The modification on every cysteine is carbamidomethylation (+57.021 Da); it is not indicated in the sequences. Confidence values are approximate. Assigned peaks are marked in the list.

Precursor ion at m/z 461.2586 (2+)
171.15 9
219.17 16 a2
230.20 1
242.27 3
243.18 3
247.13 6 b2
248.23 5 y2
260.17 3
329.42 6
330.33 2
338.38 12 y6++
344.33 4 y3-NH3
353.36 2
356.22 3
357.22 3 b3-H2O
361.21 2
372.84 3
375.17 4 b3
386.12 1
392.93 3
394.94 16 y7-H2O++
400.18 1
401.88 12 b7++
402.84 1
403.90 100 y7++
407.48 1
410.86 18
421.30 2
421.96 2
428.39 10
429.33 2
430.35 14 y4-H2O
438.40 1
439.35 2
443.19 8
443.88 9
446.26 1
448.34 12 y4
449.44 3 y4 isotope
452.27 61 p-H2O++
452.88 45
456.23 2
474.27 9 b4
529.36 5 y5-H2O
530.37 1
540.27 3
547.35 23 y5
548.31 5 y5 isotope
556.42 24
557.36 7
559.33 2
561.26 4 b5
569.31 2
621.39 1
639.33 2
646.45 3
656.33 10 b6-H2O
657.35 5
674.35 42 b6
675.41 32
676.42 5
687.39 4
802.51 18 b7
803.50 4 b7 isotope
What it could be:
1. DMKVSLKT (confidence 0.99)
Elemental formula: C39H72N10O13S
Theoretical neutral mass: 920.5001 Da
Cleavages seen: 7 of 7
Protein: Uromodulin (UMOD, P07911)
Specificity: one end was not made by the enzyme

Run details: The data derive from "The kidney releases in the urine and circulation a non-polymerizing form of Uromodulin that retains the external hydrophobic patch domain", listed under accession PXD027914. Sample organism: Homo sapiens. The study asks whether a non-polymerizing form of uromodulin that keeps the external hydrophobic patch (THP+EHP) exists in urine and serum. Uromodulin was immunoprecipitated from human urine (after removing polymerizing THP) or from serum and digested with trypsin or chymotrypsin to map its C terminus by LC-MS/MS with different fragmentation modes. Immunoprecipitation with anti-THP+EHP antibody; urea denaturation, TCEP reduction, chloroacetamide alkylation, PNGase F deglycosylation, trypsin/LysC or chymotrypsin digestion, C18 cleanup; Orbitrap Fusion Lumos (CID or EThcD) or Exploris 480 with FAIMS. The sample: method: Orbitrap Fusion Lumos, chymotrypsin digest, CID. The proteins underwent chymotrypsin digestion. Note that fragmentation was by CID. MS2 resolution: low (0.5 m/z tolerance).